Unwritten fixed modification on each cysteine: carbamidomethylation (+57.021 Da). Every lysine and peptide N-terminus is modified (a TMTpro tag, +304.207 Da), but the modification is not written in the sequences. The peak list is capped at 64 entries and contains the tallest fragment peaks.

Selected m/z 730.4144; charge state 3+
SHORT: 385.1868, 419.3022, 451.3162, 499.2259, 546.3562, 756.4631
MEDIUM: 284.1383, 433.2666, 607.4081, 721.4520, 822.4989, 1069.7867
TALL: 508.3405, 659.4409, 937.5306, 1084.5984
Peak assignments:
284.1383	internal-PW
385.1868	internal-PWT
451.3162	y1
499.2259	internal-PWTN
508.3405	y2
546.3562	b2
607.4081	y3
659.4409	b3
721.4520	y4
822.4989	b4
937.5306	b5
1084.5984	b6
Best hit: QLLYDFPWTNVGK (99%)
Molecular formula: C92[13C]14H159N19[15N]4O26; Monoisotopic mass: 2188.2178 Da; Mass error: +1.6 ppm; Cleavages seen: 9 of 12; Source protein: FERM domain-containing protein 6 (FRMD6, Q96NE9); Residues: 267-279; Species: Homo sapiens; Precursor neutral mass: 2188.221 Da; Order not fixed by the main ion series: Q1-L2, P7-T9

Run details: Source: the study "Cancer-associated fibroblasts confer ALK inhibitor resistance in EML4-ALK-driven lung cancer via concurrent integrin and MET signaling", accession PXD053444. Sample origin: Homo sapiens. Digestion enzyme: trypsin. Instrument: Q Exactive.